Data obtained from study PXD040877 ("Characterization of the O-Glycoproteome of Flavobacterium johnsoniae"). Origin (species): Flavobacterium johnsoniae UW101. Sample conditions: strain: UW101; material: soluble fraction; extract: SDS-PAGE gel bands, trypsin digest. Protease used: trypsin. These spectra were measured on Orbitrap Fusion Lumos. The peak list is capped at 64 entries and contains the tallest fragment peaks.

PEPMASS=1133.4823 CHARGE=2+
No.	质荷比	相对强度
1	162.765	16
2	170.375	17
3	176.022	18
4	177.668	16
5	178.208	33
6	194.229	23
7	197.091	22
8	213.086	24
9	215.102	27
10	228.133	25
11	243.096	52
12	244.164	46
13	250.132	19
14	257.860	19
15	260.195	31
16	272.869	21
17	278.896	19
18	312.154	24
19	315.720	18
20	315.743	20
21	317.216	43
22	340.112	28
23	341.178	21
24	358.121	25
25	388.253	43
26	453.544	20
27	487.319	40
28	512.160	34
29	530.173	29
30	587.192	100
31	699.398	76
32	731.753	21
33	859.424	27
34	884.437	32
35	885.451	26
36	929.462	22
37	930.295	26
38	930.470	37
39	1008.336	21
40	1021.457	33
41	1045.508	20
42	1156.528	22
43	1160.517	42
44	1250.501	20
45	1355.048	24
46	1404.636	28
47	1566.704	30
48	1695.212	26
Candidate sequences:
  [+26.0157]-DTDGDGIYDKDDAC[+57.0215]PDVAGLK - 90%
PTMs: an acetaldehyde adduct on the N-terminus and carbamidomethylation on C14
Calculated monoisotopic mass: 2264.9743 Da
Intensity explained: 52%
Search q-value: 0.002
Protein: OmpA/MotB domain protein (Fjoh_0697, A5FM39)
Location: 220-240
Protein's organism: Flavobacterium johnsoniae
Precursor neutral mass: 2264.950 Da
Order not fixed by the main ion series: D1-T2, G4-D5, Y8-K10, P15-D16, L20-K21
Annotated peaks:
int. PD 213.086
a2 215.102
int. VAG 228.133
b2 243.096
y2 260.195
int. PDV 312.154
y3 317.216
b3-H2O 340.112
b3 358.121
y4 388.253
y5 487.319
b5-H2O 512.160
b5 530.173
b6 587.192
y7 699.398
y8 859.424
y9 930.470
y11 1160.517
y14 1566.704